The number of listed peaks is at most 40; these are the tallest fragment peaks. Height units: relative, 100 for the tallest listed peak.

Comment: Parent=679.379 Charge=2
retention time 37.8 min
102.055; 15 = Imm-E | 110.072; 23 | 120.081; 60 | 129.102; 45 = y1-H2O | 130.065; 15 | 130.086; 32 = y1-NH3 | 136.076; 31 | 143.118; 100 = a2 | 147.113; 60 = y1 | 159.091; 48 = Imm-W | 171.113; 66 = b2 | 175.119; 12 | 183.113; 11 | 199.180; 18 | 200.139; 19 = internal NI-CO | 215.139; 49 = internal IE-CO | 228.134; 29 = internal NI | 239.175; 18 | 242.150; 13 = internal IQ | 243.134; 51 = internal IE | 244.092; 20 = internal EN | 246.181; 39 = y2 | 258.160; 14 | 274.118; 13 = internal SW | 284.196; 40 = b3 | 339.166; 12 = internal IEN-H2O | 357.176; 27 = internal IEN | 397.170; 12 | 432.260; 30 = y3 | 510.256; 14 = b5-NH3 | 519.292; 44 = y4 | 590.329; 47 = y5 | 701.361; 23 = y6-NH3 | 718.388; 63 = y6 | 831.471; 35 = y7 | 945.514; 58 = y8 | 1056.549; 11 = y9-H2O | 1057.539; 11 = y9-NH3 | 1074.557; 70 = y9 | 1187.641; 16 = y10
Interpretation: GLIENIQASWVK 99%
Modified residues: none
Elemental formula: C62H100N16O18
Theoretical neutral mass: 1356.7402 Da
Backbone bonds with an ion: 10 of 11
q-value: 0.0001
Protein match: 5-amino-6-(D-ribitylamino)uracil--L-tyrosine 4-hydroxyphenyl transferase (cofH, O26911)
Protein positions: 289-300
Order not fixed by the main ion series: G1-L2

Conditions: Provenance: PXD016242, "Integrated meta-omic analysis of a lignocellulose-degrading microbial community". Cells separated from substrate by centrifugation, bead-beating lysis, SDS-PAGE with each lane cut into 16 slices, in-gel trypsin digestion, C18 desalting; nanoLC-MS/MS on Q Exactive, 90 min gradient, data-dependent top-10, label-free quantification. Sample details: organism: SEM1b microbial consortium (Ruminiclostridium thermocellum, Coprothermobacter proteolyticus, Methanothermobacter thermautotrophicus and others); material: cells from culture; medium: spruce cellulose medium; time: 13 h. The peptides come from proteins digested with trypsin. Precursors were fragmented using HCD; instrument: Q Exactive.